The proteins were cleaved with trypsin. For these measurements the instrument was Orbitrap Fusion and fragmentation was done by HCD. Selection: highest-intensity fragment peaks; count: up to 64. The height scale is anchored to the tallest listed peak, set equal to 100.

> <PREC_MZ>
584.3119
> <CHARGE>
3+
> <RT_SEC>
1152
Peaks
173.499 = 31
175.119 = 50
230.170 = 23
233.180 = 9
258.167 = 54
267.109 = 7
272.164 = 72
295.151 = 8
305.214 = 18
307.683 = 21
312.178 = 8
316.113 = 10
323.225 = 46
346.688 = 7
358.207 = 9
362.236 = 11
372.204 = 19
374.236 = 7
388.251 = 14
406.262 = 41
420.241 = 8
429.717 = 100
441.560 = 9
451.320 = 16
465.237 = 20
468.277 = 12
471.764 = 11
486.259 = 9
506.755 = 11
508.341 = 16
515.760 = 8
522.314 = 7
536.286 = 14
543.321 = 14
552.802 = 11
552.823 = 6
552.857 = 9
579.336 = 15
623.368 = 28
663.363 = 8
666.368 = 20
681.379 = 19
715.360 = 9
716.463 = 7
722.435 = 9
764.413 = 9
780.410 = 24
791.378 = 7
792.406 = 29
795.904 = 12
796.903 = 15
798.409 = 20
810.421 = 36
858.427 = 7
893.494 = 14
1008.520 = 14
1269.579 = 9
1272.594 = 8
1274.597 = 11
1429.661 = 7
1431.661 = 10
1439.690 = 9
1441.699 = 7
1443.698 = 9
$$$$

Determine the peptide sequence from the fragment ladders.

With a charge of 3+, the precursor at m/z 584.3119 amounts to 1749.914 Da as a neutral molecule.

y series, read from the C-terminus, starting from water plus a proton (19.018):
y1 175.119: +156.101 = R
y2 312.178: +137.059 = H
y4 522.314: +210.136 = a gap (could be L/I + P, in either order)
y5 579.336: +57.022 = G
y6 666.368: +87.032 = S
y7 780.410: +114.042 = N
y8 893.494: +113.084 = L/I
y9 1008.520: +115.026 = D
The last y ion falls 742.40 short of MH+, which corresponds to an unresolved gap

b ladder, read from the N-terminal end, beginning with a proton (1.007):
b1 406.262: +405.255 = T with the terminal +304.21
b2 543.321: +137.059 = H
b ion 858.427: +315.106 = a gap (could be E + W, in either order)

b 543.321 plus y 1008.520 differs from the neutral mass plus two protons by 200.09 = a gap (could be A + E, in either order)

These singly charged ions give only part of the sequence: [TMTpro]-TH[gap 200.09]DLNSG[gap 210.136]HR. Each L may be isoleucine.

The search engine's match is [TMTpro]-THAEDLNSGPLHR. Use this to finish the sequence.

200.09 Da is AE, whose residues add up to 200.080.
210.136 Da is PL, whose residues add up to 210.137.
Total: 1749.908 Da calculated, 1749.914 Da from the precursor.

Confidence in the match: firm
Assignments:
429.717  b5^2+
272.164  b2^2+
175.119  y1
406.262  b1
780.410  y7
307.683  b3^2+
666.368  y6
372.204  b4^2+
305.214  intact tag
579.336  y5
543.321  b2
893.494  y8
1008.520  y9
316.113  internal-AED
486.259  b6^2+
312.178  y2
295.151  y2-NH3
858.427  b5
522.314  y4